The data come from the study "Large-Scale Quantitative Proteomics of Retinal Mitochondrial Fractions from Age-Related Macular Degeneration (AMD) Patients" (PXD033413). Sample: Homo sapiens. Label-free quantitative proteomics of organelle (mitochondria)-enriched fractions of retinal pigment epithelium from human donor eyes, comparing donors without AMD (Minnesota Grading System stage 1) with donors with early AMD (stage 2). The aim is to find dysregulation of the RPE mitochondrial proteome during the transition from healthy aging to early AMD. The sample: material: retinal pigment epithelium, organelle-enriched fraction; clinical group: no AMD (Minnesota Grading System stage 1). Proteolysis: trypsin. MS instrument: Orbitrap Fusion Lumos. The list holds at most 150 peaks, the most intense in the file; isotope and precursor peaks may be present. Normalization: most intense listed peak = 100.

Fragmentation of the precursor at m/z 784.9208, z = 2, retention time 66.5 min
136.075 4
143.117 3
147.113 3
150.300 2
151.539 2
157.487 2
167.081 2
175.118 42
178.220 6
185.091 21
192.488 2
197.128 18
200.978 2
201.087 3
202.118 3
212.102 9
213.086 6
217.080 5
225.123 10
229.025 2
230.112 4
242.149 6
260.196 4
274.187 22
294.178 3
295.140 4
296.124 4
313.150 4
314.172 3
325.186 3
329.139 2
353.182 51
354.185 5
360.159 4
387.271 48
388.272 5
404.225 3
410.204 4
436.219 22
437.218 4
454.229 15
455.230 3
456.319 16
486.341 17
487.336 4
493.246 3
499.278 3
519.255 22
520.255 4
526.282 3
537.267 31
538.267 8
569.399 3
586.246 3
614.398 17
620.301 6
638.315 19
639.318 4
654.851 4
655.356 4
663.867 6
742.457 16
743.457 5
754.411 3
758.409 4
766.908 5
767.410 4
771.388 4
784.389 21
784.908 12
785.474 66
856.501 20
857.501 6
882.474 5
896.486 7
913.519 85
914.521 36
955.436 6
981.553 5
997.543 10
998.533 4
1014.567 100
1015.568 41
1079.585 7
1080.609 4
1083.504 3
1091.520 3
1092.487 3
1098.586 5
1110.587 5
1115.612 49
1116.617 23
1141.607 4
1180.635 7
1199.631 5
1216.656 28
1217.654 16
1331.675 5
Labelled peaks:
  175.118 y1
  274.187 y2
  387.271 y3
  486.341 y4
  614.398 y5
  742.457 y6
  856.501 y7
  913.519 y8
  1014.567 y9
  1115.612 y10
  1216.656 y11
  225.123 b2
  353.182 b3
  454.229 b4
  1083.504 b10
  896.486 y8-NH3
  997.543 y9-NH3
  499.278 y9-NH3++
  1098.586 y10-NH3
  1199.631 y11-NH3
  436.219 b4-H2O
  537.267 b5-H2O
  638.315 b6-H2O
  197.128 a2
  325.186 a3
  202.118 int QT-CO
  212.102 int QT-H2O
  230.112 int QT
  242.149 int IQ
  354.185 b3 13C
  388.272 y3 13C
  437.218 b4-H2O 13C
  455.230 b4 13C
  538.267 b5-H2O 13C
  639.318 b6-H2O 13C
  743.457 y6 13C
  857.501 y7 13C
  914.521 y8 13C
  1015.568 y9 13C
  1116.617 y10 13C
  1217.654 y11 13C
Proposed sequence: (-18.01)-EIQTTTGNQQVLVR 0.75; something unlisted 0.25
Neutral mass: 1567.827 Da